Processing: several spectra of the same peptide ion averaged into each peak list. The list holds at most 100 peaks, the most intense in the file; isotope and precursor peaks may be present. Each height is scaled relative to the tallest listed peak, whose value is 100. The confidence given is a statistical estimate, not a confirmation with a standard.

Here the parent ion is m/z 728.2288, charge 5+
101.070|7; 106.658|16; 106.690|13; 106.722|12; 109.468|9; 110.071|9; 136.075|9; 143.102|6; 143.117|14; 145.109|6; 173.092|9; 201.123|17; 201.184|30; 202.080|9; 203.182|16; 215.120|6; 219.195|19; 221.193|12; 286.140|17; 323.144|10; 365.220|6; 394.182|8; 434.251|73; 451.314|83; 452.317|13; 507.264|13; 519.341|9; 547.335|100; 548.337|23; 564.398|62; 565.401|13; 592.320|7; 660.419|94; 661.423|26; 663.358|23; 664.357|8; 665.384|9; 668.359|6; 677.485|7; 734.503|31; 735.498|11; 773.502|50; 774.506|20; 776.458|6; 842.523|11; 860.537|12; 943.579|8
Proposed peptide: [+304.2054]-EIILSTNSGQIGVLANHAPIATAVDIGILK[+304.2054]
Confidence: 0.90
Modified residues: an iTRAQ 8-plex tag on the N-terminus and an iTRAQ 8-plex tag on K30
Molecular formula: C149[13C]14H278N42[15N]2O48
Interpreted peaks: 101.070 is immonium Q | 110.071 is immonium H | 173.092 is int. AT | 201.123 is int. LS | 202.080 is int. NS | 286.140 is int. AVD | 323.144 is int. ANH | 394.182 is int. ANHA | 434.251 is b1 | 451.314 is y1 | 452.317 is y1+i | 519.341 is a2 | 547.335 is b2 | 548.337 is b2+i | 564.398 is y2 | 565.401 is y2+i | 660.419 is b3 | 661.423 is b3+i | 677.485 is y3 | 734.503 is y4 | 735.498 is y4+i | 773.502 is b4 | 774.506 is b4+i | 842.523 is b5-18 | 860.537 is b5

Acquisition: Taxon: Arabidopsis thaliana. The fragments were produced by HCD.